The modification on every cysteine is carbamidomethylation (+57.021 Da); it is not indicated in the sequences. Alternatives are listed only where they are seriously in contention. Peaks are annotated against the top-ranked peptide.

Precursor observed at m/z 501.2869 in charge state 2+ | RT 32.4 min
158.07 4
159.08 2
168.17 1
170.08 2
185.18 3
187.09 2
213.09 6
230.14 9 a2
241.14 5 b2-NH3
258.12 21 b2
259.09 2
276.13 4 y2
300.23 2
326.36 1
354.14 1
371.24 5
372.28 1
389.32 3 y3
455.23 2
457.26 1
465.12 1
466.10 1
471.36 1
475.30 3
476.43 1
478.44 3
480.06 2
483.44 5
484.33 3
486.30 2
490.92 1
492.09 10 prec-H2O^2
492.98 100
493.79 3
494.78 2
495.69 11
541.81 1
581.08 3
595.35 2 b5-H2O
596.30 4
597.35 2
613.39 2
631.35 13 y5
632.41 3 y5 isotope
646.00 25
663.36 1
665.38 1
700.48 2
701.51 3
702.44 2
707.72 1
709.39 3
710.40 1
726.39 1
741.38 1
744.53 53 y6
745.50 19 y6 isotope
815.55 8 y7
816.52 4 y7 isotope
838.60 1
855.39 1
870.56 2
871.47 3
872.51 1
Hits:
  WALEILEK (confidence 99%)
Molecular formula: C48H76N10O13
Calculated monoisotopic mass: 1000.5593 Da
Mass error: -0.1 ppm
Intensity explained: 39%
Backbone bonds with an ion: 5 of 7
Taxon: Eubacterium limosum
Measured neutral mass: 1000.559 Da

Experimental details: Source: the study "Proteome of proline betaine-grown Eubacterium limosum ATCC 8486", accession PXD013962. The sample originates from Eubacterium limosum. Conditions of this sample: strain: ATCC 8486; material: cells; medium: defined medium with 50 mM proline betaine; treatment: growth substrate proline betaine. Proteins were digested with trypsin. Data were collected on Orbitrap Fusion. Fragments were measured at unit resolution, so match them within 0.5 m/z.